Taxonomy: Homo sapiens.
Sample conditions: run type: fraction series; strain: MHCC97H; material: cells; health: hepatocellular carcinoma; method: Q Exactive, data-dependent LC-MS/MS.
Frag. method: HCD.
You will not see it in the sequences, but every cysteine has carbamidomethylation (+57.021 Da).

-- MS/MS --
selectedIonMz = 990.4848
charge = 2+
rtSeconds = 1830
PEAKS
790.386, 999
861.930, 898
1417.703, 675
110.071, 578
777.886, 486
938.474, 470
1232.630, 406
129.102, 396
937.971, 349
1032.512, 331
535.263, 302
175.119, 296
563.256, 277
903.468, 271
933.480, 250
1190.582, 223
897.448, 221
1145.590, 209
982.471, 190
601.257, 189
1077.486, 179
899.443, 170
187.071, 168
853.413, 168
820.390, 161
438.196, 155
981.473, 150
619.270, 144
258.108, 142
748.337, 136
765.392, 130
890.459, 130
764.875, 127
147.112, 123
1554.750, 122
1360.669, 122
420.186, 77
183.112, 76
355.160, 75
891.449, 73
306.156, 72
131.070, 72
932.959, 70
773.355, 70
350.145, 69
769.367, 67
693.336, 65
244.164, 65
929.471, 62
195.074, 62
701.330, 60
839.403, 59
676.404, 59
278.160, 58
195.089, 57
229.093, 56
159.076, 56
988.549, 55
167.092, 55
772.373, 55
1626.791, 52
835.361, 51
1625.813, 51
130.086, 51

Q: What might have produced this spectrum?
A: DAAPAHGQSIEIPSACISR 0.99

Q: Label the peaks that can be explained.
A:
imm. H	110.07
a2	159.08
internal-HG-CO	167.09
y1	175.12
b2	187.07
internal-HG	195.09
b3	258.11
internal-PAH	306.16
b4	355.16
y4	535.26
b6	563.26
y6	693.34
b8	748.34
y14-NH3++	769.37
y7-H2O	772.37
y7-NH3	773.36
y14++	777.89
y7	790.39
b9	835.36
y16-NH3++	853.41
y16++	861.93
y17++	897.45
y8	903.47
y18++	932.96
precursor-H2O++	981.47
y9	1032.51
b11	1077.49
y10	1145.59
b12	1190.58
y11	1232.63
y12	1360.67
y13	1417.70
y14	1554.75
y15	1625.81

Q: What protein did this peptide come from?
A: PHD and RING finger domain-containing protein 1 (PHRF1, Q9P1Y6), residues 695 to 713.